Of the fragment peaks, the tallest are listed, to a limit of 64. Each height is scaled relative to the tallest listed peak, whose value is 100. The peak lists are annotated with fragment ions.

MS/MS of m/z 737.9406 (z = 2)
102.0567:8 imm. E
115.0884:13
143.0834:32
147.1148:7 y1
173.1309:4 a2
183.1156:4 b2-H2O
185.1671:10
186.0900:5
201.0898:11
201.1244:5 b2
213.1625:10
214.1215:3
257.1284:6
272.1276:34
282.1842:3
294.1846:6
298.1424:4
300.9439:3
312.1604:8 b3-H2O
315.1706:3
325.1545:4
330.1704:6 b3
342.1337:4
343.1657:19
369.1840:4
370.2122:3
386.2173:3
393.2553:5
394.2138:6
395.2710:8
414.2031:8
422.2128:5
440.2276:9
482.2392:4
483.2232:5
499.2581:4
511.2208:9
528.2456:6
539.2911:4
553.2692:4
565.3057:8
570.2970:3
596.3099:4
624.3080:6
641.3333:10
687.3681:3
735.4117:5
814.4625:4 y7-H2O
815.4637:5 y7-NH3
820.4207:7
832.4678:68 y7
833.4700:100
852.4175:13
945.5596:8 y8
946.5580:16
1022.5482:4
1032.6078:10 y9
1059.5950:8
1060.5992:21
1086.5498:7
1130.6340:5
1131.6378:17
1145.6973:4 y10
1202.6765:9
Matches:
* ISEISIEQLTTIK - good
Mods: none
Elemental formula: C65H115N15O23
Error: +25.5 ppm
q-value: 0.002
Measured neutral mass: 1473.867 Da
Order not shown by the fragments: I1-S2, E7-I12

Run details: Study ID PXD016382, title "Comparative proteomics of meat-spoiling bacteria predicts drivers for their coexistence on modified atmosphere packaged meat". Experimental condition: material: bacterial cells; medium: meat simulation medium; time: exponential growth phase. The protein sample was treated with trypsin for digestion. The measurements used Q Exactive HF-X as the mass spectrometer and HCD for fragmentation.